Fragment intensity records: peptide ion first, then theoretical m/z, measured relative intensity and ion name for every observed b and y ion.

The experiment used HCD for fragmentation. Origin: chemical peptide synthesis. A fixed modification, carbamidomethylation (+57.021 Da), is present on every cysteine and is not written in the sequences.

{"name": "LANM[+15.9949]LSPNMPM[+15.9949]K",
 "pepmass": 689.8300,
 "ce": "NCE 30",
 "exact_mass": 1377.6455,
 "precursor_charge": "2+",
 "peak_mz": [147.113, 185.128, 294.148, 299.171, 367.172, 391.201, 446.207, 522.241, 540.748, 559.291, 597.769, 633.288, 636.284, 646.323, 733.337, 743.376, 820.369, 933.453, 988.459, 1080.489, 1194.532],
 "y": [10, 15, 8, 30, 1, 94, 36, 12, 5, 11, 10, 2, 6, 7, 96, 1, 100, 52, 7, 13, 7],
 "assignment": ["y(1)", "b(2)", "y(2)", "b(3)", "y(6)++", "y(3)", "b(4)", "y(4)", "y(9)++", "b(5)", "y(10)++", "y(11)++", "y(5)", "b(6)", "y(6)", "b(7)", "y(7)", "y(8)", "b(9)", "y(9)", "y(10)"]}

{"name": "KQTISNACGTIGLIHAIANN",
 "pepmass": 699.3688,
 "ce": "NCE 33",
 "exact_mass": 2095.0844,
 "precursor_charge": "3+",
 "peak_mz": [133.061, 247.104, 318.141, 471.293, 518.301, 531.256, 639.321, 672.367, 743.405, 752.405, 769.891, 797.922, 833.441, 889.983, 903.435, 920.473, 922.510, 925.501, 984.502, 1061.504],
 "y": [42, 5, 7, 6, 8, 4, 5, 9, 10, 4, 3, 10, 13, 6, 4, 100, 8, 4, 73, 6],
 "assignment": ["y(1)", "y(2)", "y(3)", "b(4)", "y(10)++", "b(10)++", "y(6)", "b(6)", "b(7)", "y(7)", "y(15)++", "b(15)++", "b(16)++", "b(17)++", "b(8)", "y(18)++", "y(9)", "b(18)++", "y(19)++", "b(10)"]}

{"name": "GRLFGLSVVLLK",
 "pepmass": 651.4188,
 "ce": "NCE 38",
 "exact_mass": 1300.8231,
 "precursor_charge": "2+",
 "peak_mz": [147.113, 214.130, 260.197, 373.281, 731.420, 830.488, 929.557, 1042.641, 1155.725],
 "y": [88, 10, 39, 18, 46, 100, 84, 53, 12],
 "assignment": ["y(1)", "b(2)", "y(2)", "y(3)", "b(7)", "b(8)", "b(9)", "b(10)", "b(11)"]}

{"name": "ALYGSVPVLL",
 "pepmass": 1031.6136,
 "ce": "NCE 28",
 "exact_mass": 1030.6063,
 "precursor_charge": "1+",
 "peak_mz": [185.128, 245.186, 344.254, 348.192, 405.213, 441.307, 492.245, 540.376, 591.314, 688.366, 787.435, 847.492, 900.519],
 "y": [2, 15, 2, 4, 9, 100, 10, 6, 12, 2, 3, 2, 2],
 "assignment": ["b(2)", "y(2)", "y(3)", "b(3)", "b(4)", "y(4)", "b(5)", "y(5)", "b(6)", "b(7)", "b(8)", "y(8)", "b(9)"]}

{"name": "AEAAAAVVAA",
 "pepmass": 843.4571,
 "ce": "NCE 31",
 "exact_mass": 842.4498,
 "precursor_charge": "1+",
 "peak_mz": [161.092, 201.087, 260.160, 272.124, 343.161, 414.198, 485.235, 584.304, 683.372],
 "y": [2, 12, 2, 39, 36, 68, 100, 52, 9],
 "assignment": ["y(2)", "b(2)", "y(3)", "b(3)", "b(4)", "b(5)", "b(6)", "b(7)", "b(8)"]}

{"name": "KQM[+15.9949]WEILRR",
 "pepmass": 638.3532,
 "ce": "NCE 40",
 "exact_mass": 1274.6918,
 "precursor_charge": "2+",
 "peak_mz": [175.119, 257.161, 436.759, 444.304, 557.388, 686.431, 872.510],
 "y": [100, 8, 6, 4, 4, 6, 3],
 "assignment": ["y(1)", "b(2)", "y(6)++", "y(3)", "y(4)", "y(5)", "y(6)"]}

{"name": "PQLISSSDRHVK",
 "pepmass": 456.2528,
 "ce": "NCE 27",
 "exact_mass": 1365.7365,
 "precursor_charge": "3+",
 "peak_mz": [147.113, 226.119, 246.181, 270.174, 339.203, 414.720, 452.287, 458.236, 492.759, 514.778, 539.341, 561.289, 571.320, 610.823, 626.351, 635.349, 741.400, 828.410, 828.432, 915.464, 1028.548, 1121.570],
 "y": [19, 41, 7, 6, 13, 3, 3, 13, 3, 29, 4, 19, 100, 10, 11, 52, 3, 5, 5, 13, 5, 2],
 "assignment": ["y(1)", "b(2)", "y(2)", "y(4)++", "b(3)", "y(7)++", "b(4)", "y(8)++", "b(9)++", "y(9)++", "y(4)", "b(10)++", "y(10)++", "b(11)++", "b(6)", "y(11)++", "y(6)", "b(8)", "y(7)", "y(8)", "y(9)", "b(10)"]}

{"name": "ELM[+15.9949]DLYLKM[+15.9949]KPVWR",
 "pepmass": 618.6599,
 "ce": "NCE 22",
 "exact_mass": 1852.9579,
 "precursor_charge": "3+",
 "peak_mz": [175.119, 243.134, 279.163, 343.211, 390.169, 416.729, 480.776, 505.196, 537.318, 557.319, 649.330, 675.392, 685.414, 732.905, 781.344, 806.423, 832.450, 862.965, 1169.558],
 "y": [7, 29, 12, 5, 8, 8, 24, 6, 19, 78, 15, 46, 7, 65, 3, 100, 4, 3, 3],
 "assignment": ["y(1)", "b(2)", "y(4)++", "y(5)++", "b(3)", "y(6)++", "y(7)++", "b(4)", "y(8)++", "y(4)", "b(10)++", "y(10)++", "y(5)", "y(11)++", "b(6)", "y(12)++", "y(6)", "y(13)++", "b(9)"]}

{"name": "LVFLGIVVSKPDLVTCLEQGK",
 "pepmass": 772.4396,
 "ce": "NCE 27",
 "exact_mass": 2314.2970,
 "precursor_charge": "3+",
 "peak_mz": [147.113, 204.134, 213.160, 360.228, 530.334, 630.319, 643.418, 737.882, 787.416, 835.398, 836.951, 893.493, 922.003, 978.545, 1052.080, 1101.614, 1259.630],
 "y": [14, 7, 42, 39, 17, 7, 10, 18, 58, 13, 58, 17, 100, 28, 63, 18, 30],
 "assignment": ["y(1)", "y(2)", "b(2)", "b(3)", "b(5)", "y(11)++", "b(6)", "y(13)++", "y(14)++", "y(7)", "y(15)++", "y(16)++", "y(17)++", "y(18)++", "y(19)++", "y(20)++", "y(11)"]}

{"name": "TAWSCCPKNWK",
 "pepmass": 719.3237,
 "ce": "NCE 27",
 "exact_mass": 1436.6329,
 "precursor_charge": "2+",
 "peak_mz": [147.113, 173.092, 333.192, 359.171, 446.203, 447.235, 496.726, 540.242, 575.330, 606.234, 633.281, 668.800, 672.383, 766.265, 832.413, 992.444, 1079.476, 1105.455, 1265.555, 1291.535],
 "y": [8, 10, 12, 11, 5, 10, 5, 15, 3, 1, 100, 18, 23, 3, 15, 20, 49, 6, 14, 5],
 "assignment": ["y(1)", "b(2)", "y(2)", "b(3)", "b(4)", "y(3)", "y(7)++", "y(8)++", "y(4)", "b(5)", "y(9)++", "y(10)++", "y(5)", "b(6)", "y(6)", "y(7)", "y(8)", "b(9)", "y(9)", "b(10)"]}

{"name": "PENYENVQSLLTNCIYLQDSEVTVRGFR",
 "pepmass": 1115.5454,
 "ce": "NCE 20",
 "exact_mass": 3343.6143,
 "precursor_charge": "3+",
 "peak_mz": [175.119, 227.103, 341.146, 368.217, 417.751, 504.209, 525.788, 633.251, 703.873, 747.294, 785.405, 846.363, 921.962, 974.421, 978.983, 1029.507, 1086.049, 1142.591, 1186.107, 1250.137, 1299.671, 1356.692, 1421.214, 1502.712, 1502.745, 1559.767],
 "y": [7, 24, 22, 12, 7, 15, 16, 29, 9, 20, 15, 35, 9, 10, 21, 26, 46, 20, 50, 100, 22, 45, 20, 17, 17, 23],
 "assignment": ["y(1)", "b(2)", "b(3)", "y(6)++", "y(7)++", "b(4)", "y(9)++", "b(5)", "y(12)++", "b(6)", "y(13)++", "b(7)", "y(15)++", "b(8)", "y(16)++", "y(17)++", "y(18)++", "y(19)++", "y(20)++", "y(21)++", "y(22)++", "y(23)++", "y(24)++", "b(13)", "y(25)++", "y(26)++"]}

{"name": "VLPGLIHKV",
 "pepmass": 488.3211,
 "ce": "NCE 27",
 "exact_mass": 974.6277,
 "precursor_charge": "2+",
 "peak_mz": [118.086, 213.160, 246.181, 382.245, 383.240, 438.787, 496.324, 609.408, 666.430, 763.482, 876.567],
 "y": [2, 13, 2, 100, 3, 4, 1, 1, 3, 44, 1],
 "assignment": ["y(1)", "b(2)", "y(2)", "y(7)++", "y(3)", "y(8)++", "y(4)", "y(5)", "y(6)", "y(7)", "y(8)"]}

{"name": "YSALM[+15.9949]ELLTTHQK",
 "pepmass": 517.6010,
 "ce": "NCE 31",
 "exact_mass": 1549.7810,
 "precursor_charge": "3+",
 "peak_mz": [147.113, 251.103, 275.171, 307.666, 322.140, 412.230, 435.224, 485.272, 513.278, 558.790, 614.326, 615.332, 650.850, 694.366, 711.302, 727.410, 824.386, 840.494, 969.536, 1116.572],
 "y": [25, 27, 14, 5, 4, 25, 3, 4, 30, 36, 92, 64, 42, 57, 27, 100, 4, 25, 38, 14],
 "assignment": ["y(1)", "b(2)", "y(2)", "y(5)++", "b(3)", "y(3)", "b(4)", "y(8)++", "y(4)", "y(9)++", "y(5)", "y(10)++", "y(11)++", "y(12)++", "b(6)", "y(6)", "b(7)", "y(7)", "y(8)", "y(9)"]}

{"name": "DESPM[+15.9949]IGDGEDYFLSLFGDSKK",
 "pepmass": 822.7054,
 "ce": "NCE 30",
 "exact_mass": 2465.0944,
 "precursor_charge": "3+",
 "peak_mz": [147.113, 245.077, 275.208, 332.109, 362.240, 397.724, 429.162, 441.240, 477.267, 497.782, 534.288, 571.316, 576.197, 652.848, 681.357, 689.281, 710.361, 794.441, 803.393, 860.907, 881.473, 889.418, 918.351, 945.960, 994.557, 1019.477, 1068.004, 1111.520, 1304.688, 1419.715, 1605.780, 1777.828],
 "y": [16, 86, 4, 25, 17, 5, 4, 13, 5, 16, 43, 12, 12, 7, 67, 10, 5, 39, 18, 9, 100, 75, 6, 30, 44, 12, 53, 9, 7, 6, 7, 4],
 "assignment": ["y(1)", "b(2)", "y(2)", "b(3)", "y(3)", "y(7)++", "b(4)", "y(8)++", "y(4)", "y(9)++", "y(5)", "y(10)++", "b(5)", "y(11)++", "y(6)", "b(6)", "y(12)++", "y(7)", "y(14)++", "y(15)++", "y(8)", "y(16)++", "b(9)", "y(17)++", "y(9)", "y(18)++", "y(19)++", "y(20)++", "y(11)", "y(12)", "y(14)", "y(16)"]}